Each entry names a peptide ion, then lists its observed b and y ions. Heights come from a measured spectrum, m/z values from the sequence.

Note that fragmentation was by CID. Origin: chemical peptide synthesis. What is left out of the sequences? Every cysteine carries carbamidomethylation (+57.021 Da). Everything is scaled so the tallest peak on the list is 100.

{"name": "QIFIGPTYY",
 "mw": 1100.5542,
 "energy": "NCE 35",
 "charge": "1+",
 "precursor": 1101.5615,
 "peaks": [[600.266,100,"y5"],[920.488,92,"b8"],[860.419,85,"y7"],[713.350,75,"y6"],[543.245,51,"y4"],[559.324,12,"b5"],[757.424,10,"b7"],[502.302,8,"b4"],[389.218,7,"b3"],[345.145,5,"y2"],[446.192,3,"y3"],[656.377,1,"b6"],[973.503,1,"y8"]]}

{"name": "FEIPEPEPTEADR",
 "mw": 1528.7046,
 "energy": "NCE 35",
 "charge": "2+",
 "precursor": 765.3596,
 "peaks": [[570.762,100,"y10²⁺"],[1140.517,72,"y10"],[914.421,28,"y8"],[627.304,26,"y11²⁺"],[277.118,17,"b2"],[390.202,13,"b3"],[616.298,7,"b5"],[688.326,6,"y6"],[457.714,5,"y8²⁺"],[842.393,3,"b7"],[1253.601,2,"y11"],[1043.464,2,"y9"],[1169.536,1,"b10"],[361.183,1,"y3"],[487.255,1,"b4"],[1355.600,1,"b12"],[490.226,1,"y4"],[1240.573,1,"b11"],[344.667,1,"y6²⁺"],[1040.494,1,"b9"],[817.369,1,"y7"],[939.446,1,"b8"],[522.236,1,"y9²⁺"],[713.350,1,"b6"],[591.273,1,"y5"],[290.146,1,"y2"],[409.188,1,"y7²⁺"]]}

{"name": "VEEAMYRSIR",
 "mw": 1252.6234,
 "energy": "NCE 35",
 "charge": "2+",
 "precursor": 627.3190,
 "peaks": [[513.263,100,"y8²⁺"],[448.742,53,"y7²⁺"],[879.403,22,"b7"],[1079.519,18,"b9"],[375.235,8,"y3"],[966.435,6,"b8"],[229.118,5,"b2"],[577.785,5,"y9²⁺"],[413.224,5,"y6²⁺"],[358.161,4,"b3"],[429.198,4,"b4"],[440.205,3,"b7²⁺"],[896.477,3,"y7"],[694.399,2,"y5"],[288.203,2,"y2"],[531.336,2,"y4"],[560.238,2,"b5"],[1025.520,1,"y8"],[825.440,1,"y6"],[347.703,1,"y5²⁺"],[540.263,1,"b9²⁺"],[723.302,1,"b6"],[175.119,1,"y1"],[1154.562,1,"y9"]]}

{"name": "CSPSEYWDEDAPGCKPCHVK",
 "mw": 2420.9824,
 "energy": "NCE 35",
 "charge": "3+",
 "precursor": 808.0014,
 "peaks": [[1088.911,100,"b18²⁺"],[931.403,63,"y15²⁺"],[849.872,46,"y14²⁺"],[577.284,37,"y10²⁺"],[756.832,20,"y13²⁺"],[995.925,19,"y16²⁺"],[699.319,16,"y12²⁺"],[541.765,14,"y9²⁺"],[248.070,10,"b2"],[1131.483,8,"y19²⁺"],[1082.523,8,"y9"],[724.261,7,"b6"],[640.324,7,"y5"],[1269.436,6,"b10"],[543.271,6,"y4"],[768.419,6,"y6"],[1153.561,6,"y10"],[1154.410,5,"b9"],[561.197,4,"b5"],[1340.474,4,"b11"],[1025.367,4,"b8"],[910.340,3,"b7"],[1268.587,2,"y11"],[383.240,2,"y3"],[1397.630,2,"y12"],[985.471,2,"y8"],[493.239,2,"y8²⁺"],[940.367,1,"b16²⁺"],[272.139,1,"y4²⁺"],[1020.382,1,"b17²⁺"],[432.155,1,"b4"],[384.713,1,"y6²⁺"],[928.449,1,"y7"],[345.123,1,"b3"],[891.840,1,"b15²⁺"],[246.181,1,"y2"],[1512.657,1,"y13"]]}

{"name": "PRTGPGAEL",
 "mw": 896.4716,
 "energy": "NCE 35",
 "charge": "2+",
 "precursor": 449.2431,
 "peaks": [[383.696,100,"b8²⁺"],[637.342,30,"b7"],[766.384,16,"b8"],[319.174,16,"b7²⁺"],[254.161,7,"b2"],[566.305,5,"b6"],[644.325,5,"y7"],[412.230,5,"b4"],[486.256,3,"y5"],[261.145,3,"y2"],[355.209,2,"b3"],[132.102,2,"y1"],[509.283,1,"b5"],[543.277,1,"y6"],[283.656,1,"b6²⁺"],[255.145,1,"b5²⁺"],[800.426,1,"y8"],[332.182,1,"y3"],[389.203,1,"y4"],[206.619,1,"b4²⁺"],[400.717,1,"y8²⁺"]]}

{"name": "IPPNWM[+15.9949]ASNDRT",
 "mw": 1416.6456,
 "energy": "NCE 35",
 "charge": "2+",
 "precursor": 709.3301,
 "peaks": [[652.788,100,"y11²⁺"],[1207.516,24,"y10"],[604.262,24,"y10²⁺"],[663.306,3,"y6"],[649.801,3,"b11²⁺"],[810.341,3,"y7"],[996.420,2,"y8"],[608.319,2,"b5"],[276.167,2,"y2"],[592.269,2,"y5"],[1142.494,2,"b10"],[755.354,1,"b6"],[211.144,1,"b2"],[1110.463,1,"y9"],[505.237,1,"y4"],[826.392,1,"b7"],[422.240,1,"b4"],[391.194,1,"y3"],[1304.569,1,"y11"],[1027.467,1,"b9"],[555.735,1,"y9²⁺"],[498.714,1,"y8²⁺"],[913.424,1,"b8"],[405.674,1,"y7²⁺"],[308.197,1,"b3"],[332.156,1,"y6²⁺"]]}

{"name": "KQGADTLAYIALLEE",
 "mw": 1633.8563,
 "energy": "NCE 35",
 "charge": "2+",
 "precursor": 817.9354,
 "peaks": [[744.409,100,"b14²⁺"],[687.392,62,"y6"],[1061.563,62,"b10"],[1245.684,56,"b12"],[785.415,46,"b8"],[948.479,42,"b9"],[1132.600,42,"b11"],[623.346,39,"b12²⁺"],[1358.768,38,"b13"],[679.888,37,"b13²⁺"],[574.308,29,"y5"],[566.803,26,"b11²⁺"],[714.378,21,"b7"],[850.456,17,"y7"],[390.187,14,"y3"],[503.271,12,"y4"],[601.294,10,"b6"],[921.493,9,"y8"],[277.103,8,"y2"],[500.246,6,"b5"],[531.285,5,"b10²⁺"],[314.182,4,"b3"],[1034.577,3,"y9"],[1135.625,3,"y10"],[1487.810,2,"b14"],[474.743,2,"b9²⁺"],[385.219,1,"b4"],[1378.710,1,"y13"],[1506.769,1,"y14"],[1250.651,1,"y11"],[257.161,1,"b2"],[1321.689,1,"y12"],[393.211,1,"b8²⁺"]]}

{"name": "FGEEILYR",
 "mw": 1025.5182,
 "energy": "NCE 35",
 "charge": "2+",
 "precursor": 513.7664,
 "peaks": [[451.266,100,"y3"],[564.350,69,"y4"],[693.393,66,"y5"],[338.182,62,"y2"],[822.436,41,"y6"],[879.457,38,"y7"],[463.182,33,"b4"],[576.266,29,"b5"],[205.097,27,"b2"],[334.140,23,"b3"],[689.350,23,"b6"],[852.414,9,"b7"],[175.119,8,"y1"],[411.721,5,"y6²⁺"],[440.232,2,"y7²⁺"],[282.679,1,"y4²⁺"],[347.200,1,"y5²⁺"]]}

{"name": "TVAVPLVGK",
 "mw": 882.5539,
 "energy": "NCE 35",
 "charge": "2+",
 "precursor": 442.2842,
 "peaks": [[683.445,100,"y7"],[201.123,36,"b2"],[513.340,16,"y5"],[371.229,8,"b4"],[612.408,7,"y6"],[272.160,6,"b3"],[737.456,1,"b8"],[391.760,1,"y8²⁺"],[680.434,1,"b7"],[204.134,1,"y2"],[147.113,1,"y1"],[303.203,1,"y3"],[581.366,1,"b6"],[257.173,1,"y5²⁺"],[782.513,1,"y8"],[416.287,1,"y4"],[468.282,1,"b5"]]}

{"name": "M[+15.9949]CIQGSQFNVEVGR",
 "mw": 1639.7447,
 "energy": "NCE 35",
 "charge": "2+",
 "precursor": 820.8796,
 "peaks": [[1092.543,100,"y10"],[1220.602,69,"y11"],[460.251,69,"y4"],[421.157,45,"b3"],[1181.508,44,"b10"],[1409.619,34,"b12"],[673.363,31,"y6"],[948.490,27,"y8"],[1035.522,25,"y9"],[549.216,24,"b4"],[559.320,22,"y5"],[1333.686,22,"y12"],[331.209,20,"y3"],[1310.550,19,"b11"],[308.073,18,"b2"],[968.396,14,"b8"],[1082.439,11,"b9"],[693.269,7,"b6"],[1466.640,7,"b13"],[232.140,6,"y2"],[747.362,6,"y13²⁺"],[667.347,5,"y12²⁺"],[606.237,5,"b5"],[610.805,2,"y11²⁺"],[518.265,1,"y9²⁺"],[1493.717,1,"y13"]]}

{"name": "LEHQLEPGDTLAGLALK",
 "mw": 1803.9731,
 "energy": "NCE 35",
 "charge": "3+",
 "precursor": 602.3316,
 "peaks": [[528.308,100,"y11²⁺"],[750.378,60,"b6"],[572.377,57,"y6"],[617.309,43,"b11²⁺"],[652.828,39,"b12²⁺"],[501.340,31,"y5"],[560.767,30,"b10²⁺"],[685.461,15,"y7"],[829.941,11,"b16²⁺"],[510.243,11,"b9²⁺"],[592.830,10,"y12²⁺"],[786.508,9,"y8"],[375.693,8,"b6²⁺"],[773.399,7,"b15²⁺"],[1055.609,6,"y11"],[621.336,6,"b5"],[737.880,5,"b14²⁺"],[681.338,5,"b13²⁺"],[452.730,4,"b8²⁺"],[424.219,4,"b7²⁺"],[508.251,3,"b4"],[444.318,3,"y4"],[1019.479,3,"b9"],[901.535,3,"y9"],[331.234,3,"y3"],[393.758,3,"y8²⁺"],[343.234,2,"y7²⁺"],[958.557,2,"y10"],[1120.527,2,"b10"],[260.197,1,"y2"],[904.452,1,"b8"],[380.193,1,"b3"],[243.134,1,"b2"],[713.401,1,"y14²⁺"],[846.452,1,"y16²⁺"],[451.271,1,"y9²⁺"],[847.431,1,"b7"],[311.171,1,"b5²⁺"],[286.692,1,"y6²⁺"],[649.372,1,"y13²⁺"],[1233.611,1,"b11"],[251.173,1,"y5²⁺"],[1184.652,1,"y12"]]}

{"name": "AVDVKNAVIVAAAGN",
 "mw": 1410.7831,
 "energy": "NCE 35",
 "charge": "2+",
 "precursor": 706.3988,
 "peaks": [[1009.604,100,"b10"],[576.343,95,"b12²⁺"],[611.861,64,"b13²⁺"],[910.536,56,"b9"],[540.824,43,"b11²⁺"],[797.452,36,"b8"],[640.372,31,"b14²⁺"],[403.194,31,"y5"],[502.262,31,"y6"],[1080.641,29,"b11"],[615.346,24,"y7"],[1151.678,18,"b12"],[332.156,11,"y4"],[505.306,11,"b10²⁺"],[698.383,10,"b7"],[261.119,7,"y3"],[385.208,5,"b4"],[627.346,4,"b6"],[286.140,3,"b3"],[1027.589,3,"y11"],[621.346,3,"y13²⁺"],[455.771,2,"b9²⁺"],[513.303,2,"b5"],[899.495,2,"y10"],[1126.658,2,"y12"],[563.833,2,"y12²⁺"],[1279.737,1,"b14"],[1222.715,1,"b13"],[785.452,1,"y9"],[514.298,1,"y11²⁺"],[399.229,1,"b8²⁺"],[1241.685,1,"y13"],[714.414,1,"y8"],[349.695,1,"b7²⁺"]]}

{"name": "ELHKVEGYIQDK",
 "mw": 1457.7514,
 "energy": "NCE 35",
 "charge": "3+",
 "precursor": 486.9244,
 "peaks": [[608.820,100,"y10²⁺"],[540.290,98,"y9²⁺"],[723.367,64,"y6"],[656.830,54,"b11²⁺"],[503.282,48,"y4"],[362.187,48,"y6²⁺"],[390.198,20,"y3"],[666.346,20,"y5"],[262.140,14,"y2"],[147.113,11,"y1"],[852.410,10,"y7"],[599.317,8,"b10²⁺"],[535.287,6,"b9²⁺"],[951.478,6,"y8"],[243.134,6,"b2"],[665.362,5,"y11²⁺"],[380.193,5,"b3"],[368.703,5,"b6²⁺"],[252.145,5,"y4²⁺"],[607.356,3,"b5"],[304.182,3,"b5²⁺"],[426.709,3,"y7²⁺"],[508.288,3,"b4"],[397.214,2,"b7²⁺"],[736.399,1,"b6"],[956.484,1,"b8"],[793.420,1,"b7"],[195.603,1,"y3²⁺"],[1069.568,1,"b9"],[1079.573,1,"y9"],[131.574,1,"y2²⁺"]]}